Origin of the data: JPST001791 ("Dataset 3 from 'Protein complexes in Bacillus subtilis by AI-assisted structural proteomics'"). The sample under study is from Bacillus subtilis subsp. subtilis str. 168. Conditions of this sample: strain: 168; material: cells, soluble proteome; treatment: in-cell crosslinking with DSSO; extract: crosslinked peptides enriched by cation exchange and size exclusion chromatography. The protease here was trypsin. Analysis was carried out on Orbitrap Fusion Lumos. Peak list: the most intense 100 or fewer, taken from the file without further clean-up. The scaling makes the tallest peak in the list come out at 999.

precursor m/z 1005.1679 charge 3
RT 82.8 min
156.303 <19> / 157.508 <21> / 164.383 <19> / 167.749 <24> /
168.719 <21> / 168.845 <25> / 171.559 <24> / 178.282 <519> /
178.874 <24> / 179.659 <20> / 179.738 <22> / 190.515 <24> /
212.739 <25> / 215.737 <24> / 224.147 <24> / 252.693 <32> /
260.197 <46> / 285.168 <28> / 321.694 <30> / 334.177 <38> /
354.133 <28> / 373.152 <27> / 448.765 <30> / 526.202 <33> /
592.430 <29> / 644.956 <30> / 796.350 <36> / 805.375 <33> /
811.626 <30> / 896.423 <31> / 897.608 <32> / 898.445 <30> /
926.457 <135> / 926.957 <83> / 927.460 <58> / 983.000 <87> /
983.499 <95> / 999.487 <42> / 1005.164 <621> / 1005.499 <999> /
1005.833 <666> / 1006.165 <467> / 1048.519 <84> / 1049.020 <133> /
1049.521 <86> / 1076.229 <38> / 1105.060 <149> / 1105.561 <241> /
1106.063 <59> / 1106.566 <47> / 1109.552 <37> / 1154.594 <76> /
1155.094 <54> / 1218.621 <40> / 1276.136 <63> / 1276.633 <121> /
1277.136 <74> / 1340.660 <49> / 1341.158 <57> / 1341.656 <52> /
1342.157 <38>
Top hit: YGLEDQVLMLGNQDRVEDLYSISDLK - 90%
PTMs: none | Elemental formula: C131H209N33O46S | Calculated mass: 3012.4750 Da | Share of listed intensity explained: 78% | Bond coverage: 9 of 25 | Source protein: N-acetyl-alpha-D-glucosaminyl L-malate synthase (bshA, P42982) | Species: Bacillus subtilis | Observed mass: 3012.482 Da | Residues the ladder does not order: Y1-L3, G11-D24, L25-K26
Assignments: 260.20 [y2], 334.18 [b3], 805.38 [b7], 926.46 [y16^2+], 926.96 [y16^2+ isotope], 927.46 [y16^2+ 2nd isotope], 983.00 [y17^2+], 983.50 [y17^2+ isotope], 999.49 [precursor-NH3^3+], 1005.16 [precursor^3+], 1005.50 [precursor^3+ isotope], 1005.83 [precursor^3+ 2nd isotope], 1006.17 [precursor^3+ 3rd isotope], 1048.52 [y18^2+], 1049.02 [y18^2+ isotope], 1049.52 [y18^2+ 2nd isotope], 1105.06 [y19^2+], 1105.56 [y19^2+ isotope], 1106.06 [y19^2+ 2nd isotope], 1106.57 [y19^2+ 3rd isotope], 1154.59 [y20^2+], 1155.09 [y20^2+ isotope], 1218.62 [y21^2+], 1276.14 [y22^2+], 1276.63 [y22^2+ isotope], 1277.14 [y22^2+ 2nd isotope], 1340.66 [y23^2+], 1341.16 [y23^2+ isotope], 1341.66 [y23^2+ 2nd isotope], 1342.16 [y23^2+ 3rd isotope]